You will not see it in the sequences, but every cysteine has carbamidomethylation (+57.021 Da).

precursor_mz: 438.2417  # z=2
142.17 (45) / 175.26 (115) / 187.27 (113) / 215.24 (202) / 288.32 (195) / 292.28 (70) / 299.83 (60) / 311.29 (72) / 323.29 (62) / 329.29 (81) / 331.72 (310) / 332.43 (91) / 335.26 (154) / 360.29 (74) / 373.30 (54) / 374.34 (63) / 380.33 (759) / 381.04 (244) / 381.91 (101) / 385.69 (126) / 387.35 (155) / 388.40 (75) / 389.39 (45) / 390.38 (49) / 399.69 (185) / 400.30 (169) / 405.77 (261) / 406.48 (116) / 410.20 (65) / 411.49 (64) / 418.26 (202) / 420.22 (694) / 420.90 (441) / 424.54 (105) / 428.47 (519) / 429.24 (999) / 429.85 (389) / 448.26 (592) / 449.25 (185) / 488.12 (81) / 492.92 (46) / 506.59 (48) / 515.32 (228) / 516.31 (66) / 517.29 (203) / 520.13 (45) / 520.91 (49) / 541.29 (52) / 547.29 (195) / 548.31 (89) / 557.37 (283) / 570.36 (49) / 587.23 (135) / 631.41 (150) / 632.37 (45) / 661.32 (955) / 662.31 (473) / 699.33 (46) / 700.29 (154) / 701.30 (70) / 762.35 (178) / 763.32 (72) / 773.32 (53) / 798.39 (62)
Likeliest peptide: ITNVLCR (near certain)
Mods: only the fixed ones | Calculated mass: 874.4695 Da | Explained intensity: 38% | Backbone bonds with an ion: 6 of 6 | Measured neutral mass: 874.469 Da | Order taken from the database: none
Explained peaks: y1+ at 175.26; y2+ at 335.26; y3+ at 448.26; y4+ at 547.29; y5+ at 661.32; y6+ at 762.35; b2+ at 215.24; b3+ at 329.29; b5+ at 541.29; b3-H2O+ at 311.29; b4-H2O+ at 410.20; a2+ at 187.27; parent-H2O++ at 429.24; y3+ M+1 at 449.25; y4+ M+1 at 548.31; y5+ M+1 at 662.31; y6+ M+1 at 763.32

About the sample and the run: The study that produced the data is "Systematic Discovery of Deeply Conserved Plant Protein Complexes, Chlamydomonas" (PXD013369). The specimen is from Chlamydomonas reinhardtii. Conditions of this sample: run type: fraction series; material: whole cells; fraction: 50. Protein digestion was performed with trypsin. MS2 fragmentation method: CID. The fragment scans are low resolution (about ±0.5 m/z).